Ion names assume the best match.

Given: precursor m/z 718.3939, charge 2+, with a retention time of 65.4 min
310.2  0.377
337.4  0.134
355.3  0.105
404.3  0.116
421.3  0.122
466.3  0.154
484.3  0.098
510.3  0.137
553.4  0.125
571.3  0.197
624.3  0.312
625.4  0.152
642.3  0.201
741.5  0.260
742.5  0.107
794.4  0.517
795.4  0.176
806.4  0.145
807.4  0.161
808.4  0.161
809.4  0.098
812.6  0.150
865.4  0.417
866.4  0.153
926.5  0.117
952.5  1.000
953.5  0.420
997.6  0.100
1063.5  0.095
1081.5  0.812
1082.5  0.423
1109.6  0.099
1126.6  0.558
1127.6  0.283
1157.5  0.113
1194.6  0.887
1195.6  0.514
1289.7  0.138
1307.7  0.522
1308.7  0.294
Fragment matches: 310.2: y2 | 510.3: y4 | 624.3: y5 | 794.4: y7 | 865.4: y8 | 952.5: y9 | 1081.5: y10 | 1194.6: y11 | 1307.7: y12 | 355.3: b3 | 484.3: b4 | 571.3: b5 | 642.3: b6 | 741.5: b7 | 812.6: b8 | 926.5: b9 | 997.6: b10 | 1126.6: b11 | 1289.7: b12 | 421.3: y3-H2O | 1063.5: y10-H2O | 337.4: b3-H2O | 466.3: b4-H2O | 553.4: b5-H2O | 1109.6: b11-NH3 | 742.5: b7 iso1 | 866.4: y8 iso1 | 953.5: y9 iso1 | 1082.5: y10 iso1 | 1127.6: b11 iso1 | 1195.6: y11 iso1 | 1308.7: y12 iso1
Ranked matches:
#1 KLIESAVANAEYK (almost certain, 99%)
Modified residues: none
Elemental formula: C64H106N16O21
Calculated mass: 1434.7718 Da
Backbone bonds with an ion: 12 of 12
Organism: Bdellovibrio bacteriovorus
Neutral mass: 1434.773 Da

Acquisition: Sample details: organism: Bdellovibrio bacteriovorus; material: cells; extract: sucrose gradient top fraction (soluble cytosolic proteins); method: LTQ Orbitrap Velos, CID, 120 min stepped gradient. Cleaved with trypsin. Fragmentation | CID. Fragments were measured at unit resolution, so match them within 0.5 m/z.